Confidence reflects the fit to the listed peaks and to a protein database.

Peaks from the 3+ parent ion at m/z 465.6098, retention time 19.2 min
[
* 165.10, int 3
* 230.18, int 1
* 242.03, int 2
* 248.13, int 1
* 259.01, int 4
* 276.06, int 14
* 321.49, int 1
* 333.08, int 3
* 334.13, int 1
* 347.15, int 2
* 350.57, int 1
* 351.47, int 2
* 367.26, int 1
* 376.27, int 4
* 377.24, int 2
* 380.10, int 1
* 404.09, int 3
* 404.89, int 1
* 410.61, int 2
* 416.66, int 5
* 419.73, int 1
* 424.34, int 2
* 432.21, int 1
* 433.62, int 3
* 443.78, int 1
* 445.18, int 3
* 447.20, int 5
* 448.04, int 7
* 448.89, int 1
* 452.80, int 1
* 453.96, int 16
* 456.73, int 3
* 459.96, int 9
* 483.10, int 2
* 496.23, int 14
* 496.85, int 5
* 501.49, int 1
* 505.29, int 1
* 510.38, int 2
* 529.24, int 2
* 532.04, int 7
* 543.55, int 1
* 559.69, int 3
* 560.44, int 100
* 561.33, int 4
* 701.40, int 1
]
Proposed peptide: FQGAGSNK(tmt)K(tmt)
Estimated probability: 0.99
Calculated monoisotopic mass: 1393.8083 Da
Precursor mass error: -0.6 ppm
Bonds covered: 4 of 8
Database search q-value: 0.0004
Protein match: Interleukin enhancer-binding factor 3 (ILF3, Q12906)
Protein positions: 566-574
Organism: Homo sapiens
Observed mass: 1393.808 Da
Labelled peaks: 376.27 y1, 496.23 y5²⁺, 532.04 y6²⁺, 560.44 y7²⁺, 276.06 b2, 333.08 b3, 404.09 b4, 259.01 b2-NH3, 459.96 p-H2O³⁺

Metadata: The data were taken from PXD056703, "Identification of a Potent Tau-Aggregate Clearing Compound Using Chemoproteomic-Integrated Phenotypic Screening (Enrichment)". The sample was taken from Homo sapiens. Chemoproteomic target identification for a tau-aggregate clearing compound: SH-SY5Y cells were treated with photoaffinity/alkyne probe compounds with or without excess competitor compound, and probe-labelled proteins were enriched and quantified by TMT multiplexing. The study aims to find the protein targets (e.g. ER thioredoxin-domain proteins) that mediate tau aggregate clearance. Sample details: strain: SH-SY5Y; material: cell lysate; extract: streptavidin enrichment of probe-labelled proteins. Digestion: trypsin. Mass spectrometer: Orbitrap Fusion Lumos. Fragmentation method: CID. The fragment scans are low resolution (about ±0.5 m/z).